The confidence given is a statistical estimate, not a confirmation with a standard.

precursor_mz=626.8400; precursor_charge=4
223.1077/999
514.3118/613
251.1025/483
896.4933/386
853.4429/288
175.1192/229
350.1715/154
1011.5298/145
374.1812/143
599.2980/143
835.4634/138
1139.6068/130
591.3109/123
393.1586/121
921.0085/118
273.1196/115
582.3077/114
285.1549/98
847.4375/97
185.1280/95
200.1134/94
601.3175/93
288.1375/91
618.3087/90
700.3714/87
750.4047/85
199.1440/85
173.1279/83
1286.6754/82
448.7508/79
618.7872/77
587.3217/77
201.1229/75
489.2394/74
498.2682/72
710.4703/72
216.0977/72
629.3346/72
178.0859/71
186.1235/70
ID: SYVVTNGLGINVFKDPVADPNKR picked at isotope +1 - 85%; else something else - 15%
Modifications: none
Molecular formula: C112H179N31O34
Calculated monoisotopic mass: 2502.3231 Da
Bonds covered: 12 of 22
Taxon: Homo sapiens
Precursor neutral mass: 2503.331 Da (M+1 peak)
Order taken from the database: S1-Y2, V4-L8, G9-I10, N11-V12, P16-V17, P20-K22
Assigned peaks: 175.1192 is y1 | 514.3118 is y4 | 629.3346 is y5 | 700.3714 is y6 | 896.4933 is y8 | 448.7508 is y8^2 | 1011.5298 is y9 | 1139.6068 is y10 | 1286.6754 is y11 | 750.4047 is y13^2 | 835.4634 is y15^2 | 251.1025 is b2 | 350.1715 is b3 | 223.1077 is a2 | 173.1279 is int(VT-CO) | 199.1440 is int(VV) | 201.1229 is int(VT) | 216.0977 is int(TN) | 273.1196 is int(TNG) | 285.1549 is int(NGL)

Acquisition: The sample was sourced from Homo sapiens. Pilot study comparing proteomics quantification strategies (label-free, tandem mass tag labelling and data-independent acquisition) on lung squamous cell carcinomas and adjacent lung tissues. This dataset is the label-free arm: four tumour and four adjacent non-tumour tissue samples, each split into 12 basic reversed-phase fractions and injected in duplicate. Conditions of this sample: material: lung tissue; clinical group: lung squamous cell carcinoma tumor; method: label-free LC-MS/MS, Q Exactive, basic reversed-phase fractionation; fraction: bRPLC fraction 12. Fragmentation: HCD.